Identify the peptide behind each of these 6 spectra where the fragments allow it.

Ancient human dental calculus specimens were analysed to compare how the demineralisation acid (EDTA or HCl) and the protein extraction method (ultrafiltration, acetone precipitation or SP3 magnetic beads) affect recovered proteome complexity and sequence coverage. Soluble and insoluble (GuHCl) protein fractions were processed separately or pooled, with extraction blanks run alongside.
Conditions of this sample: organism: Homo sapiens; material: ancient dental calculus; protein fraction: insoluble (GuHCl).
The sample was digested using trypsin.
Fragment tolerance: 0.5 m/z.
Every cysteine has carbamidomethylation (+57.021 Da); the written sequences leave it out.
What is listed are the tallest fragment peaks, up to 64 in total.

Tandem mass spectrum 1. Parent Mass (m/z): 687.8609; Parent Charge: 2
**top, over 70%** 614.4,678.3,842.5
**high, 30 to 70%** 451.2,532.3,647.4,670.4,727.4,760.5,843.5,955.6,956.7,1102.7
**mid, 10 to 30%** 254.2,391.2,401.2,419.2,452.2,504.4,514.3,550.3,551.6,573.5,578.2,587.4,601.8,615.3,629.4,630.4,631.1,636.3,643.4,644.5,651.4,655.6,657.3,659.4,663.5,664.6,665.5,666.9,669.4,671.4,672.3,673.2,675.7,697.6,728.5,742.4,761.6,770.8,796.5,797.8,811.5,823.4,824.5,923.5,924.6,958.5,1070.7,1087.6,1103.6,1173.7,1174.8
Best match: LSAFLDIYFER via the M+1 peak, almost certain
Elemental formula: C66H96N14O18; Theoretical neutral mass: 1372.7027 Da; Explained intensity: 66%; Neutral mass: 1373.707 Da (M+1 peak)
Assignments:
y(3) 451.2
y(4) 614.4
y(5) 727.4
y(6) 842.5
y(7) 955.6
y(8) 1102.7
y(9) 1173.7
y(9)++ 587.4
y(10)++ 631.1
b(4) 419.2
b(5) 532.3
b(6) 647.4
b(7) 760.5
b(8) 923.5
b(9) 1070.7
b(3)-H2O 254.2
b(4)-H2O 401.2
b(5)-H2O 514.3
b(6)-H2O 629.4
b(7)-H2O 742.4
a(4) 391.2
a(5) 504.4
prec-H2O++ 678.3
y(3) 13C 452.2
y(4) 13C 615.3
y(5) 13C 728.5
b(7) 13C 761.6
y(6) 13C 843.5
b(8) 13C 924.6
y(7) 13C 956.7
y(8) 13C 1103.6
y(9) 13C 1174.8

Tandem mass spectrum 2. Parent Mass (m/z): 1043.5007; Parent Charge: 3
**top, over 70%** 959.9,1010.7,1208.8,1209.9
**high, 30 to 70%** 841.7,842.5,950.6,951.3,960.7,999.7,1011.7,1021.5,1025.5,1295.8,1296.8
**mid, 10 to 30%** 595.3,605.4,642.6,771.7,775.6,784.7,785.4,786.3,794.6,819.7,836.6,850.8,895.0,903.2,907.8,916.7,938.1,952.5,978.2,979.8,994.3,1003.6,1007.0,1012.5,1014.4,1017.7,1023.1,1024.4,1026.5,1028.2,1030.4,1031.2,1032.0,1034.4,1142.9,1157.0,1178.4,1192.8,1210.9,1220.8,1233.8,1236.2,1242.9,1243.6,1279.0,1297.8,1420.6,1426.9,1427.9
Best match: unassigned
Neutral mass: 3127.480 Da

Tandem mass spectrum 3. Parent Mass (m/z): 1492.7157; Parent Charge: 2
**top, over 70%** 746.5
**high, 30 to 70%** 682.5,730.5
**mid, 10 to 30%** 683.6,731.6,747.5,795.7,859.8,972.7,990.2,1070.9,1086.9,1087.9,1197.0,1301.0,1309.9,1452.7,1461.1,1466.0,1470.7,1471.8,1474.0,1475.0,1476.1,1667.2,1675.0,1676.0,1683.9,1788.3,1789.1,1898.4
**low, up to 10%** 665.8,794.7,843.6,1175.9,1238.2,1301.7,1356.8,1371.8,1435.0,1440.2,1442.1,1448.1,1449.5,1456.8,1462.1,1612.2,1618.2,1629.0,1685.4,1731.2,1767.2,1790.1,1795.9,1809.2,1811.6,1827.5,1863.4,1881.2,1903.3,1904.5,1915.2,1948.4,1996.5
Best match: YFNVAGAGWDDLGDMATLNLIPM[Oxidation]VLDR via the M+1 peak, about even; or YFNVAGAGWDDLGDMATLNLIP[Oxidation]MVLDR via the M+1 peak, less likely; or YFNVAGAGWDDLGDMATLN[Deamidated]LIPM[Oxidation]VLDR, less likely
Neutral mass: 2983.417 Da (M+1 peak)
Assignments (top candidate):
y(6) 746.5
y(7) 859.8
y(8) 972.7
y(9) 1086.9
y(11) 1301.0
y(14) 1618.2
y(15) 1675.0
y(16) 1788.3
y(17) 1903.3
b(11) 1197.0
b(12) 1309.9
b(16) 1683.9
b(17)-H2O 1767.2
y(6) 13C 747.5
y(9) 13C 1087.9
y(15) 13C 1676.0
y(16) 13C 1789.1
y(17) 13C 1904.5

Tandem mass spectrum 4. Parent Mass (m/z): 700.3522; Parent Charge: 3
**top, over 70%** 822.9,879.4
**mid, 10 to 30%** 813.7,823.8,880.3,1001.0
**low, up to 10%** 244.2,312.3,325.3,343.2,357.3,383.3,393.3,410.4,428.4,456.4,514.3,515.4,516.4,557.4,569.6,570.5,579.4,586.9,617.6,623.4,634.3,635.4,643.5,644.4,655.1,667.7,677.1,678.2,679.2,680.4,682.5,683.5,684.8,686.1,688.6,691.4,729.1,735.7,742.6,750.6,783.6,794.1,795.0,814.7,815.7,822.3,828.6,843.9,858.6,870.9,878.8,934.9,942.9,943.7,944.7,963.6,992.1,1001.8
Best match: VN[Deamidated]QIGSLTETLEAVEMAHR, about even; or VNQ[Deamidated]IGSLTETLEAVEMAHR, less likely
These differ only in where the modification sits.
Neutral mass: 2098.035 Da
Assignments (top candidate):
y(2) 312.3
y(3) 383.3
y(6) 742.6
y(7) 813.7
y(13)++ 750.6
y(15)++ 822.3
y(16)++ 879.4
y(18)++ 1001.0
b(3) 343.2
b(4) 456.4
b(9) 943.7
y(5) or y(11)++ 643.5
b(9) 13C 944.7

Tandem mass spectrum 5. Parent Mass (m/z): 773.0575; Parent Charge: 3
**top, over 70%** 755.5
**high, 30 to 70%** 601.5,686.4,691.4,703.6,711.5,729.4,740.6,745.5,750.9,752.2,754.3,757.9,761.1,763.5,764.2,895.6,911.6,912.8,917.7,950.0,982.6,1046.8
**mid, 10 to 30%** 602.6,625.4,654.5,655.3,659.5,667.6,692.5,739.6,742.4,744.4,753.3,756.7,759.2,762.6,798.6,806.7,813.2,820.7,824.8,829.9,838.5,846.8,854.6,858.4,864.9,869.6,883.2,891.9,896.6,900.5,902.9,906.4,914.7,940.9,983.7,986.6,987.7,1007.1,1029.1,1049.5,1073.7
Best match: AVANVNDTIAPEIIGYDAADQR via the M+1 peak, about even
Neutral mass: 2316.151 Da (M+1 peak)
Assignments:
y(7) 838.5
y(8) 895.6
y(20)++ 1073.7
b(14)++ 711.5
b(18)++ 914.7
b(19)++ 950.0
y(8) 13C 896.6

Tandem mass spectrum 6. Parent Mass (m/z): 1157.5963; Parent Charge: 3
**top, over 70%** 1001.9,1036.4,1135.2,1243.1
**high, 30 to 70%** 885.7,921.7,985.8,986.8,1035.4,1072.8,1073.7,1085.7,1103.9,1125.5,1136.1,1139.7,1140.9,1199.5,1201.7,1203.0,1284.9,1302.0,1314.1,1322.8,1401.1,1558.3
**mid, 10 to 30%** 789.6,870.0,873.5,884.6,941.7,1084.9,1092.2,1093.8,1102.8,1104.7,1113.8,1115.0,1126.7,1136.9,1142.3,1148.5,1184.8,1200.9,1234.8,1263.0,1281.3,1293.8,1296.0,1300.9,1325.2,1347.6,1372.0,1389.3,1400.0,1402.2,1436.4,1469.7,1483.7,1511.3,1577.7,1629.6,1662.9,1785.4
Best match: none found
Neutral mass: 3469.767 Da